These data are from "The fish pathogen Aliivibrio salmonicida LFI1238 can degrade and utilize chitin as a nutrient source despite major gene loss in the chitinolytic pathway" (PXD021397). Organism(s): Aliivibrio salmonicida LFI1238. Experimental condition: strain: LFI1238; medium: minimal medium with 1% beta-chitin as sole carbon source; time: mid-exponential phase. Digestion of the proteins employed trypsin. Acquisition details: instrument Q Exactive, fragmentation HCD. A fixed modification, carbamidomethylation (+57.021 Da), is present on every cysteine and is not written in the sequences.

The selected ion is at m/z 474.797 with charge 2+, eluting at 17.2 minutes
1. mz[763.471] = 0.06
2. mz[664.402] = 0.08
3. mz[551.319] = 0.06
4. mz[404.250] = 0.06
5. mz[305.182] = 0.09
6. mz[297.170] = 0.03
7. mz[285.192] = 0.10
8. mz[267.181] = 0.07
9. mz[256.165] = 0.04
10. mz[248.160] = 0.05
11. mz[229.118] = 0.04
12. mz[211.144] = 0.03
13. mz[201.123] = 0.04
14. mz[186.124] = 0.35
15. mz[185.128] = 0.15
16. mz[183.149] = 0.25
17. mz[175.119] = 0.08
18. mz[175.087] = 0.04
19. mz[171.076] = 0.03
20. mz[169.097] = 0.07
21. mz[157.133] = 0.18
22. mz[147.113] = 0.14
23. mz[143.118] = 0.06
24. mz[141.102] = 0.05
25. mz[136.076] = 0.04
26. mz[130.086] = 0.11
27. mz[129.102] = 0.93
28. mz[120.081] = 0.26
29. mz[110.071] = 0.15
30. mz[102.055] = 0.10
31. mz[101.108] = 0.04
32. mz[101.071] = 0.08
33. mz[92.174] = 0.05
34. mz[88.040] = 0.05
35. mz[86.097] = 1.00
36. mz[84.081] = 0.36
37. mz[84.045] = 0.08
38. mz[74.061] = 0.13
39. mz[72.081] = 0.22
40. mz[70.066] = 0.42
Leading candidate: GKVLFVGTK 0.99
Chemical formula: C45H77N11O11
Share of listed intensity explained: 68%
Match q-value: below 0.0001
Matched peaks: 86.097 = imm L/I, 129.102 = y1-H2O+, 84.081 = imm K-NH3, 186.124 = b2+, 120.081 = imm F, 72.081 = imm V, 147.113 = y1+, 74.061 = imm T, 130.086 = y1-NH3+, 285.192 = b3+, 305.182 = y3+, 664.402 = y6+, 267.181 = b3-H2O+, 169.097 = b2-NH3+, 763.471 = y7+, 404.250 = y4+, 551.319 = y5+, 248.160 = y2+, 101.108 = imm K